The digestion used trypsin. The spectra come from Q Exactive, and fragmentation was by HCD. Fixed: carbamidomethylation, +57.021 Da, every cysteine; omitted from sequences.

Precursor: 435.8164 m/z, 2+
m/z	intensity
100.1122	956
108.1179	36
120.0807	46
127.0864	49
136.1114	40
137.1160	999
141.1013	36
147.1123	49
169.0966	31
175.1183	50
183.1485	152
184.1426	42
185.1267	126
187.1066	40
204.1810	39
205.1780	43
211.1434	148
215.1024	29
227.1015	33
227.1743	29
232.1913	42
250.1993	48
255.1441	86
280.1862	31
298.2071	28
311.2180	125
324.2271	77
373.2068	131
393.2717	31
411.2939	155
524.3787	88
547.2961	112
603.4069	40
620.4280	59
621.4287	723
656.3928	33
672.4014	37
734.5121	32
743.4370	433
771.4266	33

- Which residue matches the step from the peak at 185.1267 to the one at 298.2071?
  Observed 113.0804, residue mass 113.0841, matched to leucine or isoleucine (L/I).

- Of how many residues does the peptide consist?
  Length: 7 residues.

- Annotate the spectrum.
  y1 (185.1267) | b2-H2O (232.1913) | b2 (250.1993) | y2 (298.2071) | y5²⁺ (311.2180) | internal IPI (324.2271) | y3 (411.2939) | y4 (524.3787) | y5 (621.4287) | y6 (734.5121)

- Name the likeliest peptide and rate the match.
  1. K[Label:13C(6)15N(2)]IPIIIR[Label:13C(6)15N(4)]: secure